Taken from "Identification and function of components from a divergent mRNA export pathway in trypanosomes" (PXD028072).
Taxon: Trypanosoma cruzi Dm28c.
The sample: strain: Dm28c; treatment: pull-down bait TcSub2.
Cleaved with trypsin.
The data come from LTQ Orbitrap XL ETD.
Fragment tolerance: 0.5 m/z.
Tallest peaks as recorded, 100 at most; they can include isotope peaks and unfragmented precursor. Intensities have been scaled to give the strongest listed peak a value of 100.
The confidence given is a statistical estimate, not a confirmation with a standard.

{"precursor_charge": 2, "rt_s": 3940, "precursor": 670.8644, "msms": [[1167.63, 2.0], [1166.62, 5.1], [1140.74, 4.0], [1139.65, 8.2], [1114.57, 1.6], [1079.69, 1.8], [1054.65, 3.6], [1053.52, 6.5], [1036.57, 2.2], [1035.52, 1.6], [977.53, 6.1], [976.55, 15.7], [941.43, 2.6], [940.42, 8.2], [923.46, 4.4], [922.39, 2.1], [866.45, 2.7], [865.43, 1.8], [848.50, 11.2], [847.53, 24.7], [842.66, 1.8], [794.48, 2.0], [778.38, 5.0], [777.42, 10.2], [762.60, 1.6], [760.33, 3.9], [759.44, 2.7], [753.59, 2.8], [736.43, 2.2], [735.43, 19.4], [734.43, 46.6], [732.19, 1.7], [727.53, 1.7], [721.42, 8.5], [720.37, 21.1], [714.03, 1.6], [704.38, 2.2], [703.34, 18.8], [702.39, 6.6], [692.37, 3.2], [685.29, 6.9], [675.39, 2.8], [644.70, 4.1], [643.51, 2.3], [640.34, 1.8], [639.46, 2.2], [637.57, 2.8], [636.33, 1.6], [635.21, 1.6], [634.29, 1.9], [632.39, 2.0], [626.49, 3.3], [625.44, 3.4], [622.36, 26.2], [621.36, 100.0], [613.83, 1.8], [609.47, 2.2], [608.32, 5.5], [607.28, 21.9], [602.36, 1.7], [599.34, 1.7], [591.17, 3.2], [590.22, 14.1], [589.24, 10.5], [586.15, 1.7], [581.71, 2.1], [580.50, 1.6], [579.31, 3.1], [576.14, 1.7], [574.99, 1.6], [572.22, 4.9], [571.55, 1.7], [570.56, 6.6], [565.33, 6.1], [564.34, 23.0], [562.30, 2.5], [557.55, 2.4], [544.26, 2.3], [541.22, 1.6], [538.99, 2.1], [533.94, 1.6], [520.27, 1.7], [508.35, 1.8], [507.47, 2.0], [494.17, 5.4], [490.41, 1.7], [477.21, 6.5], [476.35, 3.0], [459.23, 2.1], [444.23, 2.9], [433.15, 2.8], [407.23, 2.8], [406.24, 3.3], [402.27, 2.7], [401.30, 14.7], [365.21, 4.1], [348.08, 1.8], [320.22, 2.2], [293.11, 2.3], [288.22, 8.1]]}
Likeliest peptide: SNYELIGYLLR
P(correct): 99%
Mods: none
Chemical formula: C62H97N15O18
Calculated monoisotopic mass: 1339.7136 Da
Error: +0.5 ppm
Explained intensity: 79%
Bond coverage: 9 of 10
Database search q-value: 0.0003
Species: Trypanosoma cruzi
Measured neutral mass: 1339.714 Da
Assignments: 288.22 [y_2], 401.30 [y_3], 564.34 [y_4], 621.36 [y_5], 734.43 [y_6], 847.53 [y_7], 976.55 [y_8], 1139.65 [y_9], 365.21 [b_3], 494.17 [b_4], 607.28 [b_5], 720.37 [b_6], 777.42 [b_7], 940.42 [b_8], 1053.52 [b_9], 1166.62 [b_10], 477.21 [b_4-NH3], 589.24 [b_5-H2O], 590.22 [b_5-NH3], 702.39 [b_6-H2O], 703.34 [b_6-NH3], 759.44 [b_7-H2O], 760.33 [b_7-NH3], 922.39 [b_8-H2O], 923.46 [b_8-NH3], 1036.57 [b_9-NH3], 579.31 [a_5], 692.37 [a_6], 402.27 [y_3+i], 565.33 [y_4+i], 591.17 [b_5-NH3+i], 608.32 [b_5+i], 622.36 [y_5+i], 704.38 [b_6-NH3+i], 721.42 [b_6+i], 735.43 [y_6+i], 778.38 [b_7+i], 848.50 [y_7+i], 941.43 [b_8+i], 977.53 [y_8+i], 1054.65 [b_9+i], 1140.74 [y_9+i], 1167.63 [b_10+i]